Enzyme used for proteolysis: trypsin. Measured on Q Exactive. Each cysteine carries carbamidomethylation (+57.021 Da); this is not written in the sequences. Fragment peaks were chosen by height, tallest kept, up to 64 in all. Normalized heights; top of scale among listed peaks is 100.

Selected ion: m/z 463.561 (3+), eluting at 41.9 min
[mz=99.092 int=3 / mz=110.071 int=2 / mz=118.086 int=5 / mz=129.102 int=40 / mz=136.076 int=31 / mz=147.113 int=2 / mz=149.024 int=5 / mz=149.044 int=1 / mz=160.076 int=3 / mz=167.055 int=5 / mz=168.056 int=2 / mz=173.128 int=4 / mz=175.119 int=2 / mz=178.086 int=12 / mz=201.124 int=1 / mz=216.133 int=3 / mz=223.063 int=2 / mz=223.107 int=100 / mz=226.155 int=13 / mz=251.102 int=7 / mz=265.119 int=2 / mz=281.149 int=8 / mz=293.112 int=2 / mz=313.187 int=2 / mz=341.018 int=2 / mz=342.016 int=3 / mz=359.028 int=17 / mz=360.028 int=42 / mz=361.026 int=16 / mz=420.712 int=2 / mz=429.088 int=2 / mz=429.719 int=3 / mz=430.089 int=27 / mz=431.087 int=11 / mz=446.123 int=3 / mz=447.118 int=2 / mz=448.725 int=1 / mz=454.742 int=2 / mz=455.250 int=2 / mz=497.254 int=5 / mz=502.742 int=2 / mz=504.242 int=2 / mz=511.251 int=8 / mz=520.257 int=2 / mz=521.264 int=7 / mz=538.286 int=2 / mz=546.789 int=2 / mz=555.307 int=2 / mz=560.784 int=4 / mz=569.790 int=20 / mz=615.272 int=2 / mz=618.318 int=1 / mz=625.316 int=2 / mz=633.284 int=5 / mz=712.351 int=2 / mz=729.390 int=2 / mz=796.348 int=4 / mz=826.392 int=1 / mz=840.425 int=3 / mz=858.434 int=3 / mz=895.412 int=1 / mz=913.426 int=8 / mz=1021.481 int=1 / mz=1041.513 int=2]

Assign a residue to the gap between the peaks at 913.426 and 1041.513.
The gap is 128.087, which matches lysine (K), residue mass 128.095.

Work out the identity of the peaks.
y1 at 118.086, Y immonium at 136.076, int KS at 216.133, a2 at 223.107, int PK at 226.155, b2 at 251.102, int EY-CO at 265.119, y2 at 281.149, int EY at 293.112, int PKS at 313.187, y9++ at 521.264, y4 at 538.286, y10-H2O++ at 560.784, y10++ at 569.790, y5 at 625.316, y6 at 712.351, y7 at 826.392, y8-H2O at 895.412, y8 at 913.426, y9 at 1041.513

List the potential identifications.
{"SYPKSNSSKEYV": "confident, 99%"}

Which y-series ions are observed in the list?
y1, y2, y4, y5, y6, y7, y8, y9 and y10.